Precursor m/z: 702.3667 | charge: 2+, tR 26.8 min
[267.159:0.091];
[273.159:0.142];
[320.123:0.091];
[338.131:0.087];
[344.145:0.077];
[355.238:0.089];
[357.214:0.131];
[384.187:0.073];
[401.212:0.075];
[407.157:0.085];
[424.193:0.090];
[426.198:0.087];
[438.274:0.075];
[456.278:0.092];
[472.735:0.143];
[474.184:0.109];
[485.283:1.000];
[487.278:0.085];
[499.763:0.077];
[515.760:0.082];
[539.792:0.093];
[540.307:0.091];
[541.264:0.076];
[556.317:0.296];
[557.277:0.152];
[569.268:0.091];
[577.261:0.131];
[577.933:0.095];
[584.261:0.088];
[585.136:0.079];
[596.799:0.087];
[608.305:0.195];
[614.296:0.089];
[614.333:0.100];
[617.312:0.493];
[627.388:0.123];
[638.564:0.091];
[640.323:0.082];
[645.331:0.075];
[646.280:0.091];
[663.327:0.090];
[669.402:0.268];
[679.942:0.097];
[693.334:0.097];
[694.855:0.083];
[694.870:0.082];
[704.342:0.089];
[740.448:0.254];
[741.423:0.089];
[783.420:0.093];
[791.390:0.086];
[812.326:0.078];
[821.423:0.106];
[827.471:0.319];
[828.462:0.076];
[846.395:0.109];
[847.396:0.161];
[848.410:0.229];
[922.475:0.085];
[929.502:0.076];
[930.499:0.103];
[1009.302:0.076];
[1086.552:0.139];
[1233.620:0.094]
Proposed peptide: AVFGDSSALAPGGVR
ID confidence: 99%
Elemental formula: C61H98N18O20
Theoretical neutral mass: 1402.7205 Da
Precursor error: -1.2 ppm
Matched intensity: 41%
Specificity: one end was not made by the enzyme
Order not fixed by the main ion series: A1-V2, G4-S6, S7-A8, P11-R15
Peak identities:
[267.159:0.091] n/a;
[273.159:0.142] n/a;
[320.123:0.091] int. FGD;
[338.131:0.087] n/a;
[344.145:0.077] n/a;
[355.238:0.089] n/a;
[357.214:0.131] n/a;
[384.187:0.073] n/a;
[401.212:0.075] n/a;
[407.157:0.085] int. FGDS;
[424.193:0.090] n/a;
[426.198:0.087] n/a;
[438.274:0.075] n/a;
[456.278:0.092] n/a;
[472.735:0.143] n/a;
[474.184:0.109] n/a;
[485.283:1.000] y5;
[487.278:0.085] n/a;
[499.763:0.077] n/a;
[515.760:0.082] n/a;
[539.792:0.093] n/a;
[540.307:0.091] n/a;
[541.264:0.076] n/a;
[556.317:0.296] y6;
[557.277:0.152] n/a;
[569.268:0.091] n/a;
[577.261:0.131] b6;
[577.933:0.095] n/a;
[584.261:0.088] n/a;
[585.136:0.079] n/a;
[596.799:0.087] n/a;
[608.305:0.195] y13-18(2+);
[614.296:0.089] n/a;
[614.333:0.100] n/a;
[617.312:0.493] y13(2+);
[627.388:0.123] n/a;
[638.564:0.091] n/a;
[640.323:0.082] n/a;
[645.331:0.075] n/a;
[646.280:0.091] b7-18;
[663.327:0.090] n/a;
[669.402:0.268] y7;
[679.942:0.097] n/a;
[693.334:0.097] n/a;
[694.855:0.083] n/a;
[694.870:0.082] n/a;
[704.342:0.089] n/a;
[740.448:0.254] n/a;
[741.423:0.089] n/a;
[783.420:0.093] n/a;
[791.390:0.086] n/a;
[812.326:0.078] n/a;
[821.423:0.106] n/a;
[827.471:0.319] y9;
[828.462:0.076] n/a;
[846.395:0.109] n/a;
[847.396:0.161] n/a;
[848.410:0.229] b9;
[922.475:0.085] n/a;
[929.502:0.076] n/a;
[930.499:0.103] n/a;
[1009.302:0.076] n/a;
[1086.552:0.139] y12;
[1233.620:0.094] y13

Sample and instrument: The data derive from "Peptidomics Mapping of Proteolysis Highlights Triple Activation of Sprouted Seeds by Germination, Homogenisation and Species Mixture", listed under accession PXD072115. The data come from timsTOF Pro.